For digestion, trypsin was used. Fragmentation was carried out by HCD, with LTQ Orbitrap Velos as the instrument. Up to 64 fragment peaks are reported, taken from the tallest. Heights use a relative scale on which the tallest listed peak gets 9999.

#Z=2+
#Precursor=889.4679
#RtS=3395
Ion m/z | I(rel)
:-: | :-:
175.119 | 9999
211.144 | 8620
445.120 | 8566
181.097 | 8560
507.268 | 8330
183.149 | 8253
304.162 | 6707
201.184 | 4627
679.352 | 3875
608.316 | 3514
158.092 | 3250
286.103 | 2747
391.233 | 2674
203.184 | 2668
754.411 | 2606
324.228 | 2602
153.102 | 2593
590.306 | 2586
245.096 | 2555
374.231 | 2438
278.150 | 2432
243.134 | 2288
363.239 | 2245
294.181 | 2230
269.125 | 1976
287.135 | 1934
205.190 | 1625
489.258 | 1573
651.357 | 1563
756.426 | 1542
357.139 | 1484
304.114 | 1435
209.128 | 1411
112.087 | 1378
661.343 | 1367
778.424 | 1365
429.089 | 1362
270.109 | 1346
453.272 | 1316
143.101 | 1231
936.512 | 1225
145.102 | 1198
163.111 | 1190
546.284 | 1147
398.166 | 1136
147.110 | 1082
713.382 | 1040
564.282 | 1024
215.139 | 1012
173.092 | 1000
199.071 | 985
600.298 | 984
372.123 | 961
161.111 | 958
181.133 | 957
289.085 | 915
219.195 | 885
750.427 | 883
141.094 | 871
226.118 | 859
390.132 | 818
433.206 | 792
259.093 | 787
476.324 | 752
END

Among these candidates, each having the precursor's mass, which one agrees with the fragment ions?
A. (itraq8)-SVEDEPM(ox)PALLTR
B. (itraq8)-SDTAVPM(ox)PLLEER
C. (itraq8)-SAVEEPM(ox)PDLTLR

Answer: B

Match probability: 0.99
Explained peaks:
112.087  imm. R-NH3
158.092  y1-NH3
175.119  y1
287.135  y2-NH3
304.162  y2
324.228  int(PLL)
433.206  y3
453.272  int(PLLE)
489.258  b2-H2O
507.268  b2
546.284  y4
590.306  b3-H2O
608.316  b3
651.357  a4
661.343  b4-H2O
679.352  b4
750.427  a5
756.426  y6
778.424  b5
936.512  y8-CH4SO